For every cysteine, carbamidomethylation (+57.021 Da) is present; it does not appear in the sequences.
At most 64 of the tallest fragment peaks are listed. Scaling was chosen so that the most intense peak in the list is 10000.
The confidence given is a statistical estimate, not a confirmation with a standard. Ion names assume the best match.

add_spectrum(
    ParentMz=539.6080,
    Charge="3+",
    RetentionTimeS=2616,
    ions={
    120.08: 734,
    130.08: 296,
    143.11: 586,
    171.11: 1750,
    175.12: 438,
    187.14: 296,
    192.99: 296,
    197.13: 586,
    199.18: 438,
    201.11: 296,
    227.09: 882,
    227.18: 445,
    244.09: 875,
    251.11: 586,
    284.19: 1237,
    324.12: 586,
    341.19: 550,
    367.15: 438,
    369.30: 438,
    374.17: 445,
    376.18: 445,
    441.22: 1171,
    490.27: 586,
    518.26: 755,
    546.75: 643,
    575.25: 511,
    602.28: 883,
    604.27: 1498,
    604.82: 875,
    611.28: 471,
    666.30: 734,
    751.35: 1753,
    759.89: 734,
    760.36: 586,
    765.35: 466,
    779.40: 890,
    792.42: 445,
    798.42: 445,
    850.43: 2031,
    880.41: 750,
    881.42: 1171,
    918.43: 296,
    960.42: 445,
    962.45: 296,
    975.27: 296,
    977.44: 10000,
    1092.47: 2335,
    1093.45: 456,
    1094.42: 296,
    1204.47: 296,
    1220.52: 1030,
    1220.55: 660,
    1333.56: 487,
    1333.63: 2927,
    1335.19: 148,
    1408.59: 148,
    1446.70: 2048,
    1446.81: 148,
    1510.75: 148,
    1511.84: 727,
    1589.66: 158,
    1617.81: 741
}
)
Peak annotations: 120.08 = imm. F, 143.11 = a2, 171.11 = b2, 175.12 = y1, 244.09 = int QD, 284.19 = b3, 374.17 = int PEF, 376.18 = y5++, 441.22 = y3, 546.75 = y8++, 602.28 = y9-NH3++, 604.27 = y4, 751.35 = y5, 880.41 = y6, 960.42 = y7-NH3, 977.44 = y7, 1092.47 = y8, 1220.55 = y9, 1333.63 = y10, 1446.70 = y11
Candidate: VALLQDPEFYEHR [strong, 90%]
Modified residues: none
Cleavages seen: 10 of 12
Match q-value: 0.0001
Order not fixed by the main ion series: V1-A2, E11-H12

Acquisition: Digestion enzyme: trypsin.